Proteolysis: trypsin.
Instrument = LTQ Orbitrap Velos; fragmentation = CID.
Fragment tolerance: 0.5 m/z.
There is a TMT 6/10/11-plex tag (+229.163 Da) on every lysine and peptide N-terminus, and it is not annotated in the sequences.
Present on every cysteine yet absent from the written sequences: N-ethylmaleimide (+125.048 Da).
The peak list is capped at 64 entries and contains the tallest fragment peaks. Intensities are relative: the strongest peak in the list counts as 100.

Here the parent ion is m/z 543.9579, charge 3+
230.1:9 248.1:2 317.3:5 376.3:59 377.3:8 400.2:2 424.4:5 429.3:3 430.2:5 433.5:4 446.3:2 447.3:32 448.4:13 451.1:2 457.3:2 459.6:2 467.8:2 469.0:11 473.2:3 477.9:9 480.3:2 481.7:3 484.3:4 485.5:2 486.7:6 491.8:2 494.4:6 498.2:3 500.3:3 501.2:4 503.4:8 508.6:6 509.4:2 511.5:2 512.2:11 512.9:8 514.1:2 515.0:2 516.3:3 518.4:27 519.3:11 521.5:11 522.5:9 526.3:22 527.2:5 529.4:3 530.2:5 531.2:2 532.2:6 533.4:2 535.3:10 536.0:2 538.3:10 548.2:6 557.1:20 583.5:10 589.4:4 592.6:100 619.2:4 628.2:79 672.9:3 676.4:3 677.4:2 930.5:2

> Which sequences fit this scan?
SMSSSSSASAAAK
Confidence in the match: 99%
Alternatives: n/a

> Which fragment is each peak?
{"317.3": "b1", "376.3": "y1", "377.3": "y1+i", "447.3": "y2", "448.4": "y2+i", "469.0": "b8-H2O^2", "477.9": "b8^2", "500.3": "y3-H2O", "512.2": "b9-H2O^2", "518.4": "y3", "519.3": "y3+i", "521.5": "b9^2", "535.3": "b3", "538.3": "p-H2O^3", "557.1": "b10^2", "583.5": "b11-H2O^2 or y11-NH3^2", "589.4": "y4", "592.6": "b11^2", "628.2": "b12^2", "676.4": "y5"}